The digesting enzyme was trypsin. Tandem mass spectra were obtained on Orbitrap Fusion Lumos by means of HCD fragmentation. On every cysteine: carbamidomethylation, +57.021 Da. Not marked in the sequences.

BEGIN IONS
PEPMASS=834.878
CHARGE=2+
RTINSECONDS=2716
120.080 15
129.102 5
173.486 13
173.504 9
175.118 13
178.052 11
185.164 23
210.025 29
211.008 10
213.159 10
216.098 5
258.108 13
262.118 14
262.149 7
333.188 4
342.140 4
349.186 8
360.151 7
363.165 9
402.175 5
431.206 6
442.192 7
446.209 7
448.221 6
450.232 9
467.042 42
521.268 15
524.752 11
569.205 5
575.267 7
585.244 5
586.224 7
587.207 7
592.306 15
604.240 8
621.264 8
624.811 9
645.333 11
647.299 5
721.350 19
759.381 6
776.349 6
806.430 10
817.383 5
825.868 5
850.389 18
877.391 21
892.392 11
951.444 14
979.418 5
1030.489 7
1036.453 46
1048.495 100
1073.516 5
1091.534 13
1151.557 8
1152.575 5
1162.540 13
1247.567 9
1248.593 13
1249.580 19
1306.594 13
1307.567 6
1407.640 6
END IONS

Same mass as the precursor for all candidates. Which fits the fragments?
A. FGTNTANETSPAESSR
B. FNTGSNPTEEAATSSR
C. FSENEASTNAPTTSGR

FNTGSNPTEEAATSSR, candidate B. Matched b and y fragment ions: 4 for A, 18 for B and 2 for C.

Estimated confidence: 0.99
Marked peaks: 120.080 [immonium F], 175.118 [y1], 216.098 [int(NT)], 262.118 [b2], 262.149 [y2], 349.186 [y3], 360.151 [int(NTGS)], 363.165 [b3], 402.175 [b4-H2O], 442.192 [int(NPTE)], 450.232 [y4], 521.268 [y5], 524.752 [y10²⁺], 592.306 [y6], 604.240 [b6-NH3], 621.264 [b6], 721.350 [y7], 825.868 [precursor-H2O²⁺], 850.389 [y8], 951.444 [y9], 1030.489 [y10-H2O], 1048.495 [y10], 1162.540 [y11], 1249.580 [y12], 1306.594 [y13], 1407.640 [y14]